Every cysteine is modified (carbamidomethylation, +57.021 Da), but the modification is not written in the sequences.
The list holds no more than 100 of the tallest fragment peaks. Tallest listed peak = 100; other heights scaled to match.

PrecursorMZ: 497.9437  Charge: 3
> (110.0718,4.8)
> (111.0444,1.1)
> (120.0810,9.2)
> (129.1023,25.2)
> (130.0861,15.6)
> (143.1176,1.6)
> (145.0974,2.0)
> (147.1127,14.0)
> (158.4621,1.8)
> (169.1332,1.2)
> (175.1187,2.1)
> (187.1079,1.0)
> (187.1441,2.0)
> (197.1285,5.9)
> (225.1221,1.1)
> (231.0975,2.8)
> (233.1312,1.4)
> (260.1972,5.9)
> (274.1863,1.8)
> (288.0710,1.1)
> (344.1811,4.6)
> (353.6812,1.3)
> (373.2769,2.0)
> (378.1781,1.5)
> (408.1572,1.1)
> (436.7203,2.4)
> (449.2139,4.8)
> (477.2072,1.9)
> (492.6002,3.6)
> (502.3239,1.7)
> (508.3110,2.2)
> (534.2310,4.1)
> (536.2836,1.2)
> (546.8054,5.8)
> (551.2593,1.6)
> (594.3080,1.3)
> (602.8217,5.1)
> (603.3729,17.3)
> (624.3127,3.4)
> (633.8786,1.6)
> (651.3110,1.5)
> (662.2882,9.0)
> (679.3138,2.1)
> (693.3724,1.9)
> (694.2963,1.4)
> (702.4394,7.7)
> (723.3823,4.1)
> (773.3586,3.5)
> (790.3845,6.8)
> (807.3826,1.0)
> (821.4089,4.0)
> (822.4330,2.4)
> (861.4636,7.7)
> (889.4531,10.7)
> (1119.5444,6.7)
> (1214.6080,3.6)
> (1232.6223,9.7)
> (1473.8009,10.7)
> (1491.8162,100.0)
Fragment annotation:
ion	m/z
y1 +K	147.1127
y2 +L	260.1972
y3 +L	373.2769
y3^2	187.1441
y4 +E	502.3239
y5 +T	603.3729
y6 +V	702.4394
y9^2 +GQK	508.3110
b2 +[Gln->pyro-Glu]-QL	225.1221
b4 +DH	477.2072
b5 +G	534.2310
b6 +Q	662.2882
b7 +K	790.3845
b8 +V	889.4531
b10 +TE	1119.5444
b11 +L	1232.6223
y1-H2O	129.1023
y1-NH3	130.0861
b7-NH3	773.3586
b8-NH3^2	436.7203
b11-H2O	1214.6080
a2	197.1285
a4	449.2139
a8	861.4636
precursor	1491.8162
int(TEL)	344.1811
H immonium	110.0718
Peptide matches:
1) [Gln->pyro-Glu]-QLDHGQKVTELLK (secure, 99%)
Precursor error: -0.0 ppm; Bond coverage: 10 of 12; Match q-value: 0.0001; Neutral mass: 1490.809 Da

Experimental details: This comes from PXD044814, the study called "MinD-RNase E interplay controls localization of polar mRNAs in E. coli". The sample originates from Escherichia coli. The sample: strain: chi1488 (minicell-producing); material: minicells (cell poles); extract: anti-GFP pull-down of MS2-GFP-bound RNA, on-bead tryptic digest. Cleavage enzyme: trypsin. The instrument in this experiment was Q Exactive Plus. The software merged each recognised isotope cluster into one peak at charge 1.